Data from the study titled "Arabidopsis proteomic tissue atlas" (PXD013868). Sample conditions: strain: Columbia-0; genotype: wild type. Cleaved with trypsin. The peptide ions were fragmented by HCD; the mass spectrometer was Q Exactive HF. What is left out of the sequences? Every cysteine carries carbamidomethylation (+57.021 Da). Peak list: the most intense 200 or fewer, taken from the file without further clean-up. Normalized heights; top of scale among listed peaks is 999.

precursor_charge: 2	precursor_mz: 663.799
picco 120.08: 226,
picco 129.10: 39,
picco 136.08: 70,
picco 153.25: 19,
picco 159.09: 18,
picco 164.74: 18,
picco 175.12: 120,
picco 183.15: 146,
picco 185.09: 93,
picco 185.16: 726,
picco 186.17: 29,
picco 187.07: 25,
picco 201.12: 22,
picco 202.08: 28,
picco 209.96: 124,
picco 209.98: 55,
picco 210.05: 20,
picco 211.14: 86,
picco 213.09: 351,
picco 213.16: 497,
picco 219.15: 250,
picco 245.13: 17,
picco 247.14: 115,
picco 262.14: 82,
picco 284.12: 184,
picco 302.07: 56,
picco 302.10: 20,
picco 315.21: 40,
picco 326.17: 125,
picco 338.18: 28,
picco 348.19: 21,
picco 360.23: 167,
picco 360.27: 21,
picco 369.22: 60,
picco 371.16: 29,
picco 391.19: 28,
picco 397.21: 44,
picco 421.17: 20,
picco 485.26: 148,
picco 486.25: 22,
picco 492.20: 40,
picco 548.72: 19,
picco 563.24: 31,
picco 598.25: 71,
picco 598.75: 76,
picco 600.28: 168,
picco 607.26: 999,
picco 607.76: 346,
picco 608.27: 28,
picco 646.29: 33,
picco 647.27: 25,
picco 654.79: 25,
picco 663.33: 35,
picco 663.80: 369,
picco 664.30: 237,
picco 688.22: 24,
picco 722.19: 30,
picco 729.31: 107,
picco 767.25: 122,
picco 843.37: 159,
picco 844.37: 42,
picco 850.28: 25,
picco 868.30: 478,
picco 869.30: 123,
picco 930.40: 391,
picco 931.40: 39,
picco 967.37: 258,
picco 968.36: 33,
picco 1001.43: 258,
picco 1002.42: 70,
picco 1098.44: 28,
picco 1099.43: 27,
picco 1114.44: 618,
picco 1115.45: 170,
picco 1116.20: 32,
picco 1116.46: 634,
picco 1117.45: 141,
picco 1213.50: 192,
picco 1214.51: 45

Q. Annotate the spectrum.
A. 175.12 = y(1), 338.18 = y(2), 485.26 = y(3), 600.28 = y(4), 843.37 = y(6), 930.40 = y(7), 1001.43 = y(8), 1116.46 = y(9), 1213.50 = y(10), 607.26 = y(10)^2+, 211.14 = b(2), 326.17 = b(3), 397.21 = b(4), 1098.44 = y(9)-18, 598.25 = y(10)-18^2+, 598.75 = y(10)-17^2+, 183.15 = a(2), 654.79 = precursor-18^2+, 663.80 = precursor^2+, 185.09 = int PD-28, 187.07 = int DA, 202.08 = int SN, 213.09 = int PD, 284.12 = int PDA, 371.16 = int PDAS, 120.08 = imm(F), 136.08 = imm(Y), 607.76 = y(10)^2+ isotope, 844.37 = y(6) isotope, 931.40 = y(7) isotope, 1117.45 = y(9) isotope, 1214.51 = y(10) isotope

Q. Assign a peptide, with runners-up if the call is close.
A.
1) LPDASNEDFYR (prob. 99%)